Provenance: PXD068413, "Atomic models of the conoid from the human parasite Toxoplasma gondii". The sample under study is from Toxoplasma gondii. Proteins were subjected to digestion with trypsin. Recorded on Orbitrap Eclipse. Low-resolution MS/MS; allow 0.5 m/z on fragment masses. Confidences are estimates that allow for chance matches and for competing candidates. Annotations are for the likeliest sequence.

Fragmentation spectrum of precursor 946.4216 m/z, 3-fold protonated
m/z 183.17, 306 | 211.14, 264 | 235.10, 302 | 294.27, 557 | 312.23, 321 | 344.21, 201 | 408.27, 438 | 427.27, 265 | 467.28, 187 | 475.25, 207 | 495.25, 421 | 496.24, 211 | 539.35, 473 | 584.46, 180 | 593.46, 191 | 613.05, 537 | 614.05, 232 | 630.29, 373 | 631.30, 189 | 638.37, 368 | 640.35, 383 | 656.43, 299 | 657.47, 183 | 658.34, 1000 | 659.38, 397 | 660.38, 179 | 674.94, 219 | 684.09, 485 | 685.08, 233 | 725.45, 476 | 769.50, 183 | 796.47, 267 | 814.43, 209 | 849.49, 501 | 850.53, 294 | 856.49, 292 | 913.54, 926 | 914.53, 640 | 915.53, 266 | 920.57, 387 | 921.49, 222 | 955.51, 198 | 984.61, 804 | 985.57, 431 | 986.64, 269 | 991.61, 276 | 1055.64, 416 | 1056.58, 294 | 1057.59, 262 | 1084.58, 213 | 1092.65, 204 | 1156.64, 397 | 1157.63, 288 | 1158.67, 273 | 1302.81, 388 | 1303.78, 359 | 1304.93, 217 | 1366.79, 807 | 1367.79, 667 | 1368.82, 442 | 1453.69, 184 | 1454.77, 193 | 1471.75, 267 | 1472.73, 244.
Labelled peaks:
b2	235.10
y2	294.27
y4	408.27
a4	467.28
b4	495.25
y5	539.35
b10^2	593.46
y6	638.37
b5-18	640.35
b5	658.34
b5 13C	659.38
y14-18^2	674.94
y14^2	684.09
y7	769.50
y8	856.49
y9	913.54
y9 13C	914.53
b8	955.51
y10	984.61
y10 13C	985.57
b20^2	991.61
y11	1055.64
b9	1084.58
y12	1156.64
y14	1366.79
y14 13C	1367.79
b14-18	1453.69
b14-18 13C	1454.77
b14	1471.75
b14 13C	1472.73
Best match: M[+15.9949]SPYYPAEETGASAPLTAAGSMVMGGM[+15.9949]K (0.95)
Bond coverage: 17 of 27
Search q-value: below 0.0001
Protein's organism: Toxoplasma gondii
Neutral mass: 2836.243 Da